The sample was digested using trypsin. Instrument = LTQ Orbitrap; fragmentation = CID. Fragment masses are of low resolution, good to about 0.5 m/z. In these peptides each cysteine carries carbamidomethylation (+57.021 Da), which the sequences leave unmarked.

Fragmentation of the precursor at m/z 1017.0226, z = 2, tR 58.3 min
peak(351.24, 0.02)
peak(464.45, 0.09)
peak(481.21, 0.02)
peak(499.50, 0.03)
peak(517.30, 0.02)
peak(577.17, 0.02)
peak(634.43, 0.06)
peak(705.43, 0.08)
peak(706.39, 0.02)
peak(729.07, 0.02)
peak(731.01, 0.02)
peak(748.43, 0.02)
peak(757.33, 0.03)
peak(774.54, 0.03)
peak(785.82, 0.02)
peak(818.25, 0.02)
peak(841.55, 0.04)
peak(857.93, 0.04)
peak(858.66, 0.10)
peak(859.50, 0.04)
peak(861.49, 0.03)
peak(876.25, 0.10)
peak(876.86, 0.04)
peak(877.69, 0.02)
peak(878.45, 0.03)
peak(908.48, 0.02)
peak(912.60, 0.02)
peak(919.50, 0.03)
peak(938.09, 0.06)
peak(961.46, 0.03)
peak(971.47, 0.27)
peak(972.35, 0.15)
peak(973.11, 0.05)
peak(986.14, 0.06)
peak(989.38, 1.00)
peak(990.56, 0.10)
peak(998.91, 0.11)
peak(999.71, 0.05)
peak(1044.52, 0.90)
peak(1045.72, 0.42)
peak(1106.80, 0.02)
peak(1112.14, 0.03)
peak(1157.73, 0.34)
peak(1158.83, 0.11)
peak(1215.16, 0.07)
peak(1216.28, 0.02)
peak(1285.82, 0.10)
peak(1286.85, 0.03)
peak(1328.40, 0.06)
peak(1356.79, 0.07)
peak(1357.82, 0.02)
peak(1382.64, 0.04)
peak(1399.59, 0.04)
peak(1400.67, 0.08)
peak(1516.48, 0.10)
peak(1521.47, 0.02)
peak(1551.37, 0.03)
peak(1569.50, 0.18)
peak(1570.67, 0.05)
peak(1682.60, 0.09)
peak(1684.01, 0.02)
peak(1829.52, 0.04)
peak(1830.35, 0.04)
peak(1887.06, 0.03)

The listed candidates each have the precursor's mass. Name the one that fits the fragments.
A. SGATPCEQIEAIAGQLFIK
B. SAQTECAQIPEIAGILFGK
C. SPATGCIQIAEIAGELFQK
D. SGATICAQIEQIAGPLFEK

The answer is SAQTECAQIPEIAGILFGK, option B. Matching b and y ions: 6 for A, 24 for B, 4 for C and 4 for D.

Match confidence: 99%
Matched peaks: b9 989.38; y10 1044.52; y10 iso1 1045.72; y11 1157.73; b9-H2O 971.47; b15 1569.50; y11 iso1 1158.83; b8 876.25; b9 iso1 990.56; y12 1285.82; y14 1516.48; y4 464.45; b16 1682.60; y7 705.43; y13 1356.79; y17^2 938.09; y6 634.43; b12 1328.40; b15 iso1 1570.67; b13-NH3 1382.64; b13 1399.59; a9 961.46; b18 1887.06; y12 iso1 1286.85; y8 818.25; b7-NH3 731.01; y5 577.17; y13 iso1 1357.82; b5 517.30; y7 iso1 706.39; y3 351.24